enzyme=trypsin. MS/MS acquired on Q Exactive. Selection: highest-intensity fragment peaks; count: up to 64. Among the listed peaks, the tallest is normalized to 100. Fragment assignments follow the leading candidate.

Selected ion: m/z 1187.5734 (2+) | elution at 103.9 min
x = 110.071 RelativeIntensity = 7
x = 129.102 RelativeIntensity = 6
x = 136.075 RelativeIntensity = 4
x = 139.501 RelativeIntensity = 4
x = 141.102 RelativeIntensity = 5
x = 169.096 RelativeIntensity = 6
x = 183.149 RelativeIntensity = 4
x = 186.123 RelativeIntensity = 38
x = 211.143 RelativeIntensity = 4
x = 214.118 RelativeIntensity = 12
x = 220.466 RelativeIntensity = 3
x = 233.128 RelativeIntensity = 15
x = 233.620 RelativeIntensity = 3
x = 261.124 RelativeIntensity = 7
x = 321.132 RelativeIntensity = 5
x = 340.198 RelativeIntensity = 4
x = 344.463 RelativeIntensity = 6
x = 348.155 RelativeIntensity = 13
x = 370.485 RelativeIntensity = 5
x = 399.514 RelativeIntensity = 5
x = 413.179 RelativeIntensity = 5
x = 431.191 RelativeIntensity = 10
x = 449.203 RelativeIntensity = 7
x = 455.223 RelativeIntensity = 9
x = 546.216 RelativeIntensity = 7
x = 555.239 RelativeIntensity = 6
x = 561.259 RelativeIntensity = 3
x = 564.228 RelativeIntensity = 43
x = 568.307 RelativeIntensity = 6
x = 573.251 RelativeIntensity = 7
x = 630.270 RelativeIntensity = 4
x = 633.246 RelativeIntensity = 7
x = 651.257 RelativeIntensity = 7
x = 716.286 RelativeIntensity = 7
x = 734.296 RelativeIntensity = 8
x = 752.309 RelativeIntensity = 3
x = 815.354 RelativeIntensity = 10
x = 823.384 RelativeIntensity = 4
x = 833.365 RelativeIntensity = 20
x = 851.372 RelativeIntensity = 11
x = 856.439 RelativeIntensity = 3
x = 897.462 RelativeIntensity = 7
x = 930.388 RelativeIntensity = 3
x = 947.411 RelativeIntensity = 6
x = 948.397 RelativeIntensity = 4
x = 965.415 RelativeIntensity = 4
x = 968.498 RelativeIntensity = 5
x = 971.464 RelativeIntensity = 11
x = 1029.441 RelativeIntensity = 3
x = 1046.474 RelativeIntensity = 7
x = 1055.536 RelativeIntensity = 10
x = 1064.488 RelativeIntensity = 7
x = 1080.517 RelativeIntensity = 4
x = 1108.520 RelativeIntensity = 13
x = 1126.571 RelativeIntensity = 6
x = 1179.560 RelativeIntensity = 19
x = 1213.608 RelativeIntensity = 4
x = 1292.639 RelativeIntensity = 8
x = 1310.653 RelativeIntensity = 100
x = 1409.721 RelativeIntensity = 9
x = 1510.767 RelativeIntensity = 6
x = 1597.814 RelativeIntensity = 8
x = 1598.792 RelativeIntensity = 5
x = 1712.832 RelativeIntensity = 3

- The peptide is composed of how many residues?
  23 residues in total.

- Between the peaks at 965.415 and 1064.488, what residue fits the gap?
  Difference 99.073, in line with valine (V) (residue mass 99.068).

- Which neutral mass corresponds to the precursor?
  The neutral mass is 2373.132 Da, from (m/z − 1.00728) × 2.

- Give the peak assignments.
  340.198: y(3)
455.223: y(4)
568.307: y(5)
897.462: y(8)
968.498: y(9)
1055.536: y(10)
1126.571: y(11)
1213.608: y(12)
1310.653: y(13)
1409.721: y(14)
1510.767: y(15)
1597.814: y(16)
1712.832: y(17)
214.118: b(2)
561.259: b(5)
965.415: b(9)
1064.488: b(10)
1292.639: y(13)-H2O
947.411: b(9)-H2O
948.397: b(9)-NH3
1046.474: b(10)-H2O
186.123: a(2)
233.128: internal-PY-CO
261.124: internal-PY
348.155: internal-PYS
449.203: internal-PYST
564.228: internal-PYSTD
651.257: internal-PYSTDS
110.071: imm. H
136.075: imm. Y

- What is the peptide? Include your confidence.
  NVPYSTDSTVPSASASELIDHAL, 99%

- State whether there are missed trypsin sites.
  It has none.

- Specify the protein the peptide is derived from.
  Glycerol-3-phosphate acyltransferase (plsB, P58130, Escherichia coli), residues 558 to 580.

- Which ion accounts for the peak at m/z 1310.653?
  m/z 1310.653 corresponds to y(13), i.e. the last 13 residues (PSASASELIDHAL), charge 1+.